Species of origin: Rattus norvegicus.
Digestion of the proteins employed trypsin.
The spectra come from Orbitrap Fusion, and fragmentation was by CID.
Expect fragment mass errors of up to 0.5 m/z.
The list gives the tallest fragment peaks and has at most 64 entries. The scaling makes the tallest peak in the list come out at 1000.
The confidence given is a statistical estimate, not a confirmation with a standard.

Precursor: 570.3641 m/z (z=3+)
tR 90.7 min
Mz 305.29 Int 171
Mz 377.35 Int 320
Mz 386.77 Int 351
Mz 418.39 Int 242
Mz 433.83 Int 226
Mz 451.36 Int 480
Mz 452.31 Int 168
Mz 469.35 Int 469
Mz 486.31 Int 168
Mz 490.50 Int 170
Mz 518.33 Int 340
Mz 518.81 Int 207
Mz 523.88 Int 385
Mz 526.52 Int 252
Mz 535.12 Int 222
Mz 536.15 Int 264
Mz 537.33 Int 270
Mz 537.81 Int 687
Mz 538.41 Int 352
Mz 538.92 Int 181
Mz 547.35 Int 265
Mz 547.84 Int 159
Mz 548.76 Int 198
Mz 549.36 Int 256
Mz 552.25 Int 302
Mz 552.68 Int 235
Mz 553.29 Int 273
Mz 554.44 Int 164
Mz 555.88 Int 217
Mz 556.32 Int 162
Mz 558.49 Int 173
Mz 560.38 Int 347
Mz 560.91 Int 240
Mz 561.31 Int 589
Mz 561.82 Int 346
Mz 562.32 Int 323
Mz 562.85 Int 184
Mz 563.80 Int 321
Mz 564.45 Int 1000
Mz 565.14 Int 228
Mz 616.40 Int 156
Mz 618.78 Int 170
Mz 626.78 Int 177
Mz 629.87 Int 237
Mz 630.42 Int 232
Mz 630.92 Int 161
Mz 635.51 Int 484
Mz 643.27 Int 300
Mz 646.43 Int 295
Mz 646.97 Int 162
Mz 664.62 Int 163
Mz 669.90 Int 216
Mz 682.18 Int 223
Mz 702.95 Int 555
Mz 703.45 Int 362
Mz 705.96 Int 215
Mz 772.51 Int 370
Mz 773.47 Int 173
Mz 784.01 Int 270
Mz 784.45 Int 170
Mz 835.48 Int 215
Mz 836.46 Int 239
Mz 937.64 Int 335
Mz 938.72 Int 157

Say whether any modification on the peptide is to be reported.
Yes, the peptide bears an iTRAQ 8-plex tag on the N-terminus and an iTRAQ 8-plex tag on K10.

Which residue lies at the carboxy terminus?
It is lysine (K).

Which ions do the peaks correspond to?
ion	m/z
y1 +K[+304.2054]	451.36
y2 +L	564.45
y3 +A	635.51
y4 +H	772.51
y4²⁺	386.77
y7²⁺ +HLA	547.84
y9²⁺ +VV	646.43
b1 +[+304.2054]-I	418.39
b3 +VV	616.40
b4²⁺ +H	377.35
b5²⁺ +L	433.83
b6 +A	937.64
b6²⁺	469.35
b7²⁺ +H	537.81
b9²⁺ +AL	629.87
y1 M+1	452.31
y4 M+1	773.47
b6 M+1	938.72

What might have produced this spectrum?
[+304.2054]-IVVHLAHALK[+304.2054], 0.99

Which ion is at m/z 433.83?
Ion: b5²⁺. m/z: 433.83. Corresponds to the first 5 residues (IVVHL), charge 2+.